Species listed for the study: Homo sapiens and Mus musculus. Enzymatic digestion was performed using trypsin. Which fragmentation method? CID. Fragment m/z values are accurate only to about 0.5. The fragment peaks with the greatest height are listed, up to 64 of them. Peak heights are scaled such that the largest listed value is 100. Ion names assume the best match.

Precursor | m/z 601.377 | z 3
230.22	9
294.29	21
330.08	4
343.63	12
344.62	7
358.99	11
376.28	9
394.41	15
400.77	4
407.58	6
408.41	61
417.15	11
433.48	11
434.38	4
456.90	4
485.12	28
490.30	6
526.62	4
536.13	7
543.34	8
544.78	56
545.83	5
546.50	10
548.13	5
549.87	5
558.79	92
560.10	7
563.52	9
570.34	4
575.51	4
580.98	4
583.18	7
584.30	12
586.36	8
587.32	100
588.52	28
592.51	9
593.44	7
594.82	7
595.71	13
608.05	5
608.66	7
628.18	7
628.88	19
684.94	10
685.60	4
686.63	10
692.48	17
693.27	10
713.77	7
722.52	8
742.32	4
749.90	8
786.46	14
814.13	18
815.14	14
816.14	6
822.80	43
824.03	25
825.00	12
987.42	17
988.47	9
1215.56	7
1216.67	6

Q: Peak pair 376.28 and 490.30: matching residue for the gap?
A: The gap equals 114.02 and corresponds to asparagine (N), which has a residue mass of 114.04.

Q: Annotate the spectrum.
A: 376.28 [y1 +K(tmt)], 490.30 [y2 +N], 417.15 [y5^2 +FVP], 987.42 [y7 +PG], 408.41 [b3^2 +(tmt)-K(tmt)VE], 456.90 [b4^2 +P], 713.77 [b9^2], 570.34 [y3-NH3], 294.29 [b1^2 or y3^2], 343.63 [b2^2 or y4^2], 558.79 [y8^2 or b6^2], 587.32 [y3 or b1], 686.63 [b2 or y4], 988.47 [y7 13C]

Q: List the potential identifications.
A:
* (tmt)-K(tmt)VEPGFVPNK(tmt) | 99%

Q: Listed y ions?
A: y1, y2, y5 and y7.

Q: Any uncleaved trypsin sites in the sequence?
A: 1 left uncut: after K1.

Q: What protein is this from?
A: Serine/threonine-protein kinase 32C (Stk32c, Q8QZV4, Mus musculus), residues 366 to 375.